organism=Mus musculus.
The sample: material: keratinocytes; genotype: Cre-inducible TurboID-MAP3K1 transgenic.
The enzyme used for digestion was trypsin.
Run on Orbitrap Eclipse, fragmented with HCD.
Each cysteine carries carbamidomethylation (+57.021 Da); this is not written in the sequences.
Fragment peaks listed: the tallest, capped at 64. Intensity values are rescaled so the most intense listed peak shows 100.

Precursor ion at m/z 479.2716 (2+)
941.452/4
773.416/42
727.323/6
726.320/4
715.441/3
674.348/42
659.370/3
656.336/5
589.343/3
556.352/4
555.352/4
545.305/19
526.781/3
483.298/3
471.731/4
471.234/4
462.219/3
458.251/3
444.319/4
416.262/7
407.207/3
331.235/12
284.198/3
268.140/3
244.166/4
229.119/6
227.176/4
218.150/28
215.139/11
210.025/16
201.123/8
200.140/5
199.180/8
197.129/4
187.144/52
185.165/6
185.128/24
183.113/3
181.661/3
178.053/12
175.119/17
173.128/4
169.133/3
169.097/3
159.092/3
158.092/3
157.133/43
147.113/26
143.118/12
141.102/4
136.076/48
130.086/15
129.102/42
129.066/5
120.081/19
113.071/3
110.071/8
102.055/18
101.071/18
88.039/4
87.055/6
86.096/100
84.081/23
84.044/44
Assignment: ALVEELQR
Match probability: 0.99
Modifications: none
Formula: C41H72N12O14
Error: -0.5 ppm
Share of listed intensity explained: 45%
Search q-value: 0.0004
Neutral mass: 956.529 Da
Order taken from the database: A1-L2, L6-Q7
Ion assignments:
941.452/4 "unassigned"
773.416/42 "y6"
727.323/6 "unassigned"
726.320/4 "unassigned"
715.441/3 "unassigned"
674.348/42 "y5"
659.370/3 "unassigned"
656.336/5 "y5-H2O"
589.343/3 "unassigned"
556.352/4 "unassigned"
555.352/4 "unassigned"
545.305/19 "y4"
526.781/3 "unassigned"
483.298/3 "unassigned"
471.731/4 "unassigned"
471.234/4 "unassigned"
462.219/3 "unassigned"
458.251/3 "unassigned"
444.319/4 "unassigned"
416.262/7 "y3"
407.207/3 "unassigned"
331.235/12 "unassigned"
284.198/3 "b3"
268.140/3 "unassigned"
244.166/4 "unassigned"
229.119/6 "unassigned"
227.176/4 "unassigned"
218.150/28 "unassigned"
215.139/11 "unassigned"
210.025/16 "unassigned"
201.123/8 "unassigned"
200.140/5 "unassigned"
199.180/8 "unassigned"
197.129/4 "unassigned"
187.144/52 "unassigned"
185.165/6 "unassigned"
185.128/24 "b2"
183.113/3 "unassigned"
181.661/3 "unassigned"
178.053/12 "unassigned"
175.119/17 "y1"
173.128/4 "unassigned"
169.133/3 "unassigned"
169.097/3 "unassigned"
159.092/3 "unassigned"
158.092/3 "y1-NH3"
157.133/43 "a2"
147.113/26 "unassigned"
143.118/12 "unassigned"
141.102/4 "unassigned"
136.076/48 "unassigned"
130.086/15 "unassigned"
129.102/42 "unassigned"
129.066/5 "unassigned"
120.081/19 "unassigned"
113.071/3 "unassigned"
110.071/8 "unassigned"
102.055/18 "immonium E"
101.071/18 "immonium Q"
88.039/4 "unassigned"
87.055/6 "unassigned"
86.096/100 "immonium L/I"
84.081/23 "unassigned"
84.044/44 "immonium E-H2O"